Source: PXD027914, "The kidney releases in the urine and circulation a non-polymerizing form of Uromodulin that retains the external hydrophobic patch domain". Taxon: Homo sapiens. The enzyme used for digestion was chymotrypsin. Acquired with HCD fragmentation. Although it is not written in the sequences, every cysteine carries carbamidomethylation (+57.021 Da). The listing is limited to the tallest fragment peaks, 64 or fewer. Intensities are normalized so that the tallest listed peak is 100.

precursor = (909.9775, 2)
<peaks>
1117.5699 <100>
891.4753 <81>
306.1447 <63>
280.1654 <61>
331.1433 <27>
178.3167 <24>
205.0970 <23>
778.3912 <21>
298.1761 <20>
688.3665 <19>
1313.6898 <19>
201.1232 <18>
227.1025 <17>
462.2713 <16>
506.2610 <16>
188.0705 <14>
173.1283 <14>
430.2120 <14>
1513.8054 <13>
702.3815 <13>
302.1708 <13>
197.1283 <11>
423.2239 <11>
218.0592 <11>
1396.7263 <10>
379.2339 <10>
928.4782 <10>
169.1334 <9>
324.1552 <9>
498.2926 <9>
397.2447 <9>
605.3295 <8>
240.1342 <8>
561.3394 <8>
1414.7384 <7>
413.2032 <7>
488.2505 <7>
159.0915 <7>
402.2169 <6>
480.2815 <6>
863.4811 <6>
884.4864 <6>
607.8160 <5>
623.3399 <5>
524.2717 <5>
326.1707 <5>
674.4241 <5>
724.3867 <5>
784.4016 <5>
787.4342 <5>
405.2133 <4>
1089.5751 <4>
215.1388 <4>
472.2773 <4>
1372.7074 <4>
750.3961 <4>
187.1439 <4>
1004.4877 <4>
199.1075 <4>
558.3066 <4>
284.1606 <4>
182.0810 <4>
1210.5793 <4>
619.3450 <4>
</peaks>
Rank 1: GCLVKGYLPEPVTVTW
ID confidence: confident
Modified residues: only the fixed ones; Elemental formula: C85H131N19O23S; Calculated monoisotopic mass: 1817.9386 Da; Observed mass: 1817.940 Da
Ion assignments: 159.09 = imm W; 169.13 = internal-PV-CO; 173.13 = internal-VT-CO; 197.13 = internal-PV; 199.11 = internal-PE-CO; 201.12 = internal-VT; 205.10 = y1; 218.06 = b2; 227.10 = internal-PE; 280.17 = internal-PVT-H2O; 284.16 = internal-TVT-H2O; 298.18 = internal-PVT; 302.17 = internal-TVT; 306.14 = y2; 324.16 = internal-PEP; 326.17 = internal-EPV; 331.14 = b3; 397.24 = internal-PVTV; 402.22 = a4; 405.21 = y3; 423.22 = internal-PEPV; 430.21 = b4; 462.27 = internal-KGYL; 488.25 = y4-H2O; 498.29 = internal-PVTVT; 506.26 = y4; 524.27 = internal-PEPVT; 558.31 = b5; 605.33 = y5; 607.82 = b11^2; 623.34 = internal-PEPVTV; 702.38 = y6; 750.40 = a7; 778.39 = b7; 863.48 = a8; 891.48 = b8; 928.48 = y8; 1089.58 = a10; 1117.57 = b10; 1313.69 = b12; 1372.71 = y12-NH3; 1396.73 = b13-H2O; 1414.74 = b13; 1513.81 = b14